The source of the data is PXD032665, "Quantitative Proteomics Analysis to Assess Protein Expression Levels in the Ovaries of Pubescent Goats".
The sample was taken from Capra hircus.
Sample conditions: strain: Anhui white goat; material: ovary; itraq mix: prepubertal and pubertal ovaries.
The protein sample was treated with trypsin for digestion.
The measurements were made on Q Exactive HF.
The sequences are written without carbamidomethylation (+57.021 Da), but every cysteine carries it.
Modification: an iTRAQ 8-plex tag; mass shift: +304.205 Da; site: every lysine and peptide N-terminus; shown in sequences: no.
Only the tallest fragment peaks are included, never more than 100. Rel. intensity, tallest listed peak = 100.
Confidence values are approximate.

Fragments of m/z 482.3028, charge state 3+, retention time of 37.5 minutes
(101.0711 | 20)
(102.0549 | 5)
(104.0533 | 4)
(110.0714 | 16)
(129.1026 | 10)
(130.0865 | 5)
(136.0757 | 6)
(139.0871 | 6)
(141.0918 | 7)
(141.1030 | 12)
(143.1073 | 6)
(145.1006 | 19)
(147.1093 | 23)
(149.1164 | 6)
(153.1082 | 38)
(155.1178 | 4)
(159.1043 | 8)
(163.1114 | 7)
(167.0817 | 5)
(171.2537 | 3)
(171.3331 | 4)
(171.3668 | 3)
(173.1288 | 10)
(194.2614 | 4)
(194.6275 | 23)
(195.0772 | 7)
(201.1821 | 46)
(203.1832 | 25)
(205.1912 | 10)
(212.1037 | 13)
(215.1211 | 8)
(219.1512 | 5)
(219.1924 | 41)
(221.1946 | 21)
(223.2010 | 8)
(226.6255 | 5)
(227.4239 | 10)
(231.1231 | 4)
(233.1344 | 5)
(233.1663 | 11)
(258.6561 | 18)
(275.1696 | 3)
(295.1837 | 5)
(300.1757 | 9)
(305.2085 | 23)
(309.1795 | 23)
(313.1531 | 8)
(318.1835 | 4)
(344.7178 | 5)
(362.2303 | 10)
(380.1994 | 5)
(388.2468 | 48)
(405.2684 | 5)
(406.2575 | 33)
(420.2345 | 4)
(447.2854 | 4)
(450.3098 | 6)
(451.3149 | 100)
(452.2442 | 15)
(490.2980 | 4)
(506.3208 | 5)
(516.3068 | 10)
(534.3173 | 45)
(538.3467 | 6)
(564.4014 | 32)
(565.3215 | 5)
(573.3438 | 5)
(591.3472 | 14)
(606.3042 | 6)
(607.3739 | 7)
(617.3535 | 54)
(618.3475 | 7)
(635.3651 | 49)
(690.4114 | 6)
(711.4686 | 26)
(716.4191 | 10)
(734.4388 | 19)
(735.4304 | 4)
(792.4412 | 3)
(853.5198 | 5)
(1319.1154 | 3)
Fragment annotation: 101.0711 = imm(Q); 406.2575 = b1; 447.2854 = y5-H2O++; 451.3149 = y1; 506.3208 = a2; 516.3068 = b2-H2O; 534.3173 = b2; 564.4014 = y2; 607.3739 = a3; 617.3535 = b3-H2O; 635.3651 = b3; 711.4686 = y3; 716.4191 = b4-H2O; 734.4388 = b4
Candidate sequences:
#1 TQTVFLK (near certain)
Mods: only the fixed ones
Formula: C53[13C]14H113N15[15N]2O17
Calculated mass: 1443.8911 Da
Mass error: -3.1 ppm
Bonds covered: 6 of 6